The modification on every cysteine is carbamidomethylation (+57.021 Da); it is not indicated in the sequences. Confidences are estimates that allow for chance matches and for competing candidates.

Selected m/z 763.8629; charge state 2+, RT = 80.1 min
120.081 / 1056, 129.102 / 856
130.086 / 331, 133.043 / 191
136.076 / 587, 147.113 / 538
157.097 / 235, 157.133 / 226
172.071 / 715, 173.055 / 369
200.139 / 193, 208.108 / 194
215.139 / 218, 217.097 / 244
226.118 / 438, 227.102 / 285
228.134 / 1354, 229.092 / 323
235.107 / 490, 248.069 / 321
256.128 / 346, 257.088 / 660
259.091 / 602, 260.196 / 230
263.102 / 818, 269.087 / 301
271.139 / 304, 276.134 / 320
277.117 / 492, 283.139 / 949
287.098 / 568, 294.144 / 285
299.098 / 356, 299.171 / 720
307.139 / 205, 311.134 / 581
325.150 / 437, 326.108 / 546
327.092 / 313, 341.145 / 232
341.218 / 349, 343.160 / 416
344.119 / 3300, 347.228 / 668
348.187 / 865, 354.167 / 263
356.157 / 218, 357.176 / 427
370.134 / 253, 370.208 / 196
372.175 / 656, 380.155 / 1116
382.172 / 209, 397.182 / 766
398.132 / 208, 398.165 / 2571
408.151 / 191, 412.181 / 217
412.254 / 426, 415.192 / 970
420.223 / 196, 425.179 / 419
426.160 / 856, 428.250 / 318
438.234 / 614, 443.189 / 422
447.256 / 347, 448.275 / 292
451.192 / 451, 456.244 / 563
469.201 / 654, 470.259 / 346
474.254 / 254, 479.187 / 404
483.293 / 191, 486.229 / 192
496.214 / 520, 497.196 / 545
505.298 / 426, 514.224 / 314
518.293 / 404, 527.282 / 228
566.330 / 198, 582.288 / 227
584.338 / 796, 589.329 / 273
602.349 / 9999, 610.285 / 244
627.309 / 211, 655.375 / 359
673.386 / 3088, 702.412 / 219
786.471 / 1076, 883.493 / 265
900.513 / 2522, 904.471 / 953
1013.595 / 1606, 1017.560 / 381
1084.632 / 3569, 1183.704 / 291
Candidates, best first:
- FDSCLSDLAAVSNK | fairly high
Mods: only the fixed ones | Theoretical neutral mass: 1525.7083 Da | Precursor mass error: +2.0 ppm | Share of listed intensity explained: 11% | Backbone bonds with an ion: 9 of 13 | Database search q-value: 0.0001 | Protein match: Conserved oligomeric Golgi complex subunit 4 (COG4, Q9H9E3) | Location: 586-599 | Taxon: Homo sapiens | Observed mass: 1525.711 Da | Order not fixed by the main ion series: F1-D2, S3-C4, S6-D7, S12-N13
Matched peaks: 120.08: imm(F), 129.10: y1-H2O, 130.09: y1-NH3, 133.04: imm(C(cam)), 147.11: y1, 235.11: a2, 263.10: b2, 348.19: y3, 447.26: y4, 518.29: y5, 589.33: y6, 702.41: y7, 904.47: y9, 1017.56: y10

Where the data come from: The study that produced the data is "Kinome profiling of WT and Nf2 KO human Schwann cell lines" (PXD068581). Species sampled: Homo sapiens. The sample: strain: hTERT ipn02.3 2lambda Schwann cell line; material: cultured Schwann cells; genotype: NF2 knockout; clone: NF2 knockout clone 3; medium: DMEM with 10% fetal bovine serum; extract: multiplexed kinase inhibitor bead (MIB) enrichment. The proteins underwent trypsin digestion. Instrument: Q Exactive HF (fragmentation by HCD).